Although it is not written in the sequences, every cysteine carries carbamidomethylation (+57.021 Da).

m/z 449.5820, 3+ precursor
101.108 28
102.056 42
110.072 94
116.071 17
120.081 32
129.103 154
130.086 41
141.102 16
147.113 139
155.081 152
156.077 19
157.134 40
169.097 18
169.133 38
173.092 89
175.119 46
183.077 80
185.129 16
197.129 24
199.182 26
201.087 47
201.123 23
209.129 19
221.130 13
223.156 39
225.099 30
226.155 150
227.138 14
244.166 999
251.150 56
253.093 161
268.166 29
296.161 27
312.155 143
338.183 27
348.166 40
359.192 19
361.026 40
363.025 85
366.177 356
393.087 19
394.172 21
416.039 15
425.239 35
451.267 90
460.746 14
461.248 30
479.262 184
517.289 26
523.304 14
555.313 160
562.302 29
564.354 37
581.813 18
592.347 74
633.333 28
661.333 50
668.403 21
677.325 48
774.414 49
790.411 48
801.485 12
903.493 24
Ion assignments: y1 = 147.113 | y2 = 244.166 | y3 = 359.192 | y5 = 555.313 | y6 = 668.403 | y8++ = 460.746 | y9++ = 517.289 | b2 = 201.087 | y1-H2O = 129.103 | y1-NH3 = 130.086 | y2-H2O = 226.155 | y2-NH3 = 227.138 | b2-H2O = 183.077 | b3-H2O = 296.161 | b6-H2O = 661.333 | b7-H2O = 774.414 | a1 = 102.056 | a2 = 173.092 | int. AL-CO = 157.134 | int. PV-CO = 169.133 | int. AL = 185.129 | int. PV = 197.129 | int. HI-CO = 223.156 | int. DH-CO = 225.099 | int. HI = 251.150 | int. DH = 253.093 | int. PVD = 312.155 | int. LDH = 366.177 | int. IPVD = 425.239 | int. LLDH = 479.262 | imm(K) = 101.108 | imm(H) = 110.072
Rank 1: EALLDHIPVDPK 0.99
Mods: none
Formula: C61H99N15O19
Precursor mass error: +0.0 ppm
Cleavages seen: 8 of 11
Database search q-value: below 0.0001
Protein: 6-phosphogluconolactonase (devB, Q0RH15)
Location: 93-104
Protein's organism: Frankia alni
Order not fixed by the main ion series: E1-A2, D5-H6, P8-V9

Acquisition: Sample source (organism): Frankia alni ACN14a. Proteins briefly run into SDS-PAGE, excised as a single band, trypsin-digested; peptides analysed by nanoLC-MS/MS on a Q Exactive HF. Recorded for this sample: strain: ACN14a. Proteins were cut into peptides with trypsin.